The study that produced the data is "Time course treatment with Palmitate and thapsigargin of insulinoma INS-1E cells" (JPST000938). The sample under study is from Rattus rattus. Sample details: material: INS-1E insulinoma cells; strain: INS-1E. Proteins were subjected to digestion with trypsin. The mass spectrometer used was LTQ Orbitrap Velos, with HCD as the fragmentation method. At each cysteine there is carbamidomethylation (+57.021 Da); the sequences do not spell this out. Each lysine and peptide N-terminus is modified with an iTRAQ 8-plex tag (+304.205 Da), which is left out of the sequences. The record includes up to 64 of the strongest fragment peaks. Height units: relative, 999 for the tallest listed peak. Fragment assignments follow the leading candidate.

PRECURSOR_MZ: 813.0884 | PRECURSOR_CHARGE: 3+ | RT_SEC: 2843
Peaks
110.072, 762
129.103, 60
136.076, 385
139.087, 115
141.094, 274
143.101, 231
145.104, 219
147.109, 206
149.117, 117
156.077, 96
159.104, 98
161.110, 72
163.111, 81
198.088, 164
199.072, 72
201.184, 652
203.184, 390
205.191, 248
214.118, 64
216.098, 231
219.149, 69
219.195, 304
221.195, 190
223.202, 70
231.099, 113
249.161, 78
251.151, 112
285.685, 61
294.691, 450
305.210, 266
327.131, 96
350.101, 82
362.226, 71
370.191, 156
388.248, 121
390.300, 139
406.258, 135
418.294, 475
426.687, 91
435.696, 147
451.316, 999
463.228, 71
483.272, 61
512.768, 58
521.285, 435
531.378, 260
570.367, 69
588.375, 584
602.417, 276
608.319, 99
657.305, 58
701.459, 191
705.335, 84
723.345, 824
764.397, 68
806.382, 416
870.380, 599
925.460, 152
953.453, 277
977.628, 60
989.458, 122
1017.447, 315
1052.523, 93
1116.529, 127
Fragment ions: 451.316 is y1 +K, 588.375 is y2 +H, 294.691 is y2 2+, 701.459 is y3 +I, 406.258 is b1 +T, 521.285 is b2 +D, 608.319 is b3 +S, 723.345 is b4 +D, 870.380 is b5 +M(+15.99), 1017.447 is b6 +F, 570.367 is y2-H2O, 705.335 is b4-H2O, 806.382 is b5-CH4SO, 953.453 is b6-CH4SO, 1052.523 is b7-CH4SO, 989.458 is a6, 198.088 is int(NT-H2O), 214.118 is int(VN), 216.098 is int(NT), 231.099 is int(TE), 251.151 is int(IH), 350.101 is int(SDM(+15.99)), 110.072 is imm(H), 136.076 is imm(Y), 305.210 is cleaved tag
Rank 1: TDSDM(+15.99)FVNTEYLIHK
Probability correct: 0.99
Alternative assignments: none
Elemental formula: C94[13C]14H169N25[15N]2O34S; Error: -0.9 ppm; Protein: Hexosyltransferase (B3galt2, A6ICN8); Residues: 251-265; Measured neutral mass: 2436.243 Da; Order not fixed by the main ion series: V7-L12